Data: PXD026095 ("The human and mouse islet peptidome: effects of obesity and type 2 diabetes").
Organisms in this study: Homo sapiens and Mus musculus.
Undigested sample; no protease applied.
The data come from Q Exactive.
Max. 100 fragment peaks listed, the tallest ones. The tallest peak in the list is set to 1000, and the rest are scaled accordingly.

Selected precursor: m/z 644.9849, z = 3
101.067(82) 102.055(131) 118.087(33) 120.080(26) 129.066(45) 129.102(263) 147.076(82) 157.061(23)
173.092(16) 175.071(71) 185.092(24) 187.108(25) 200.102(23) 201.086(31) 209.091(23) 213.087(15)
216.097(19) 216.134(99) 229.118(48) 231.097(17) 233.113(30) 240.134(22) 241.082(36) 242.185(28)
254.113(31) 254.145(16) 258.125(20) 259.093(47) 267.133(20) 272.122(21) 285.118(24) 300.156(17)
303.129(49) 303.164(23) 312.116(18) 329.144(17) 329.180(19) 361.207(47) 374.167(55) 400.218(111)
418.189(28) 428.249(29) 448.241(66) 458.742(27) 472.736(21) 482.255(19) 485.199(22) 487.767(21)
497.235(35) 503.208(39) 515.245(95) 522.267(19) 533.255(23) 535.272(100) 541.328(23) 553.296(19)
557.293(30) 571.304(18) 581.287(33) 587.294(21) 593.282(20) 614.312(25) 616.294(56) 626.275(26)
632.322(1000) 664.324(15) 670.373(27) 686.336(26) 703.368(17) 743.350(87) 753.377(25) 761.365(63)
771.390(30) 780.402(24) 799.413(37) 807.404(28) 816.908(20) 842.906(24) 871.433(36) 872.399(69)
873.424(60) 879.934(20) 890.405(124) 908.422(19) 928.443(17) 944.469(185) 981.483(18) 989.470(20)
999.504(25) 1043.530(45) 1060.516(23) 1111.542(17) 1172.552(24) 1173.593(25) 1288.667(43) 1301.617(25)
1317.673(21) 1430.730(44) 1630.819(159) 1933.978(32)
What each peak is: 118.087 -> y(1), 233.113 -> y(2), 361.207 -> y(3), 448.241 -> y(4), 535.272 -> y(5), 632.322 -> y(6), 761.365 -> y(7), 890.405 -> y(8), 989.470 -> y(9), 1060.516 -> y(10), 1317.673 -> y(12), 1430.730 -> y(13), 780.402 -> y(14) 2+, 1630.819 -> y(15), 879.934 -> y(16) 2+, 175.071 -> b(2), 303.129 -> b(3), 374.167 -> b(4), 503.208 -> b(5), 616.294 -> b(6), 873.424 -> b(8), 944.469 -> b(9), 472.736 -> b(9) 2+, 1043.530 -> b(10), 522.267 -> b(10) 2+, 1301.617 -> b(12), 743.350 -> b(14) 2+, 908.422 -> b(17) 2+, 614.312 -> y(6)-H2O, 872.399 -> y(8)-H2O, 1172.552 -> y(11)-NH3, 771.390 -> y(14)-H2O 2+, 807.404 -> y(15)-NH3 2+, 871.433 -> y(16)-NH3 2+, 157.061 -> b(2)-H2O, 285.118 -> b(3)-H2O, 485.199 -> b(5)-H2O, 147.076 -> a(2), 173.092 -> internal-AE-CO, 185.092 -> internal-PS, 200.102 -> internal-QA, 201.086 -> internal-AE, 216.097 -> internal-SQ, 216.134 -> internal-SK, 229.118 -> internal-VE, 231.097 -> internal-EE-CO, 241.082 -> internal-EE-H2O, 242.185 -> internal-LK, 254.113 -> internal-PSS-H2O, 259.093 -> internal-EE, 272.122 -> internal-PSS, 300.156 -> internal-EAV, 303.164 -> internal-SSK, 329.144 -> internal-QAE, 329.180 -> internal-KEA, 400.218 -> internal-PSSK, 418.189 -> internal-SSKD, 428.249 -> internal-KEAV, 515.245 -> internal-PSSKD, 102.055 -> imm. E
Best candidate: SSQAELKEAVEEPSSKDV (99%)
Modifications: none
Precursor mass error: +0.3 ppm
Bonds covered: 15 of 17
Observed mass: 1931.933 Da
Order not fixed by the main ion series: K7-E8